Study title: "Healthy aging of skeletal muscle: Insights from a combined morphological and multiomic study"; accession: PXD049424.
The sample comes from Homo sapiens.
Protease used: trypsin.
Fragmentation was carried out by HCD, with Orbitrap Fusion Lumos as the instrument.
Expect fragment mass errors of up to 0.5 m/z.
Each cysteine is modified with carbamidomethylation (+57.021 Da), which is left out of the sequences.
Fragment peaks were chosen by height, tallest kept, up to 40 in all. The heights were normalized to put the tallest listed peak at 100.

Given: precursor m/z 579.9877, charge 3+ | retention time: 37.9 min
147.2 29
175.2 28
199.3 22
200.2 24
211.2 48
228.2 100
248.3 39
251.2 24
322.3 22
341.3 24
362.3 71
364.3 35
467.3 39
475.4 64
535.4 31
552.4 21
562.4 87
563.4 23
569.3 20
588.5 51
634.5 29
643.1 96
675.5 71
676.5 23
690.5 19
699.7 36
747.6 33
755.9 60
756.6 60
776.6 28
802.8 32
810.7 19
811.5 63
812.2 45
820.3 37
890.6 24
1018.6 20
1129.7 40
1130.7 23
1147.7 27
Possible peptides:
1. VQLLHT(+27.99)QNTSLINTK [0.85]
Molecular formula: C75H128N22O25
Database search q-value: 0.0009
Residues the ladder does not order: none
Peak annotations:
228.2,b2
643.1,y11++
675.5,y6
362.3,y3
475.4,y4
755.9,y13++
588.5,y5
211.2,b2-NH3
248.3,y2
820.3,y14++
699.7,y12++
147.2,y1
776.6,y7
1147.7,y10
890.6,y8
341.3,b3
200.2,a2
676.5,y6 isotope
1018.6,y9
690.5,y12-H2O++